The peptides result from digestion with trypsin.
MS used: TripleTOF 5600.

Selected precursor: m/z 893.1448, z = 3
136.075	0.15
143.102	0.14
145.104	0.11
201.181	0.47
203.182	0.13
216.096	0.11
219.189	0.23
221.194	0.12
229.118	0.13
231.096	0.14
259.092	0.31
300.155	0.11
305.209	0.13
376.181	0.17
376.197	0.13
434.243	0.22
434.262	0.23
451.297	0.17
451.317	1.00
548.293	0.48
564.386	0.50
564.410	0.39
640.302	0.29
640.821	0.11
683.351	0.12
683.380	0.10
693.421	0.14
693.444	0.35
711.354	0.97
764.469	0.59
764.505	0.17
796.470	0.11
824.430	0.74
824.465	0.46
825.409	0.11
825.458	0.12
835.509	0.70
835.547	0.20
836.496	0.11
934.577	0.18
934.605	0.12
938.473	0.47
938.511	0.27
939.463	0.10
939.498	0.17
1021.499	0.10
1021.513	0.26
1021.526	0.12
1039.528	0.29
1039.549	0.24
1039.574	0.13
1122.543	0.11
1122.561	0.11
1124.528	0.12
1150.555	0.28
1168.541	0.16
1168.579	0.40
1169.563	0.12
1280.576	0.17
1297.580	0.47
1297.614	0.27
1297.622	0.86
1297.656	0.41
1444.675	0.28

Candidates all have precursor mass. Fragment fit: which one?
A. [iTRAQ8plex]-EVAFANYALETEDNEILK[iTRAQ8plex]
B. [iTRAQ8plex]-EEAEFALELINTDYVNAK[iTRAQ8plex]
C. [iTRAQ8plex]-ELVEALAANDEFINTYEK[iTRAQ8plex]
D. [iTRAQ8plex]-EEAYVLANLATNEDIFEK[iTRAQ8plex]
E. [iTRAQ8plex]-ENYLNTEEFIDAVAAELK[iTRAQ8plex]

E, sequence [iTRAQ8plex]-ENYLNTEEFIDAVAAELK[iTRAQ8plex]. The matched b and y ions number 3 for A, 2 for B, 2 for C, 2 for D and 15 for E.

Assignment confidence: 0.99
Peak identities:
m/z 136.075: imm Y
m/z 216.096: internal NT
m/z 229.118: internal ID
m/z 231.096: internal TE
m/z 259.092: internal EE
m/z 300.155: internal IDA
m/z 305.209: whole tag
m/z 376.181: internal FID
m/z 434.262: b1
m/z 451.317: y1
m/z 548.293: b2
m/z 564.410: y2
m/z 683.380: a3
m/z 693.444: y3
m/z 711.354: b3
m/z 764.469: y4
m/z 824.430: b4
m/z 835.509: y5
m/z 934.577: y6
m/z 938.473: b5
m/z 1021.526: b6-H2O
m/z 1039.528: b6
m/z 1122.561: y17 2+
m/z 1150.555: b7-H2O
m/z 1168.579: b7
m/z 1280.576: b8-NH3
m/z 1297.622: b8
m/z 1444.675: b9